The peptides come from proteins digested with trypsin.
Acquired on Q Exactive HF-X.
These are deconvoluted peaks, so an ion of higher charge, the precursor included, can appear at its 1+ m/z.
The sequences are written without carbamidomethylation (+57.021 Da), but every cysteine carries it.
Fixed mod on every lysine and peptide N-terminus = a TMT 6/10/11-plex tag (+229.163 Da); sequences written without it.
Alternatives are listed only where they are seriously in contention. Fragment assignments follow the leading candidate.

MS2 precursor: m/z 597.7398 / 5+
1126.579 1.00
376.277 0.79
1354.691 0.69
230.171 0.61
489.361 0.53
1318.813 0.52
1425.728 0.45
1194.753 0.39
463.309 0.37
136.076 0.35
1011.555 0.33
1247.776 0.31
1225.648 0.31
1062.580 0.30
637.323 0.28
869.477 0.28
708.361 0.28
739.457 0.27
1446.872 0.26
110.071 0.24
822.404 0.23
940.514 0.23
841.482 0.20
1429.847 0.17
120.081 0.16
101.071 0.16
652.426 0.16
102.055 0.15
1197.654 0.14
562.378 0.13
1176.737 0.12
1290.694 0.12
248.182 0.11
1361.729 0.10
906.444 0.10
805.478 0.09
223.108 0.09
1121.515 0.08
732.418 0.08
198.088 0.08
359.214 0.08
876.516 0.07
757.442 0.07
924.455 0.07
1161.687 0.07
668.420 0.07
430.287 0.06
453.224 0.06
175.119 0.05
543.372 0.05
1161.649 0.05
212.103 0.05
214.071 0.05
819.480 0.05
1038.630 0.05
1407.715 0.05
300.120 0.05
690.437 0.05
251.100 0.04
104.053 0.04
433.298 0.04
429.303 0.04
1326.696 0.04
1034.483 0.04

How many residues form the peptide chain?
21 residues.

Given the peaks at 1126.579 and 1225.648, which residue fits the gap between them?
The spacing comes out at 99.069. That corresponds to valine (V), residue mass 99.068.

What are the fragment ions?
376.277,y1
463.309,y2
562.378,y3
690.437,y4
819.480,y5
1176.737,y6
1247.776,y7
1318.813,y8
1446.872,y9
359.214,b1
732.418,b4
869.477,b5
940.514,b6
1011.555,b7
1126.579,b8
1225.648,b9
1354.691,b10
1425.728,b11
1429.847,y9-NH3
668.420,b4-CH4SO
805.478,b5-CH4SO
876.516,b6-CH4SO
1062.580,b8-CH4SO
1161.649,b9-CH4SO
1290.694,b10-CH4SO
1361.729,b11-CH4SO
1407.715,b11-H2O
841.482,a5
1197.654,a9
1326.696,a10
429.303,int AK
101.071,immonium Q
102.055,immonium E
104.053,immonium M
110.071,immonium H
230.171,whole tag

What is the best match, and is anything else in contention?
{"ELM(ox)LHAADVEALQAAKEQVSK": "very high, 99%"}

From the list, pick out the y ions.
y1, y2, y3, y4, y5, y6, y7, y8 and y9.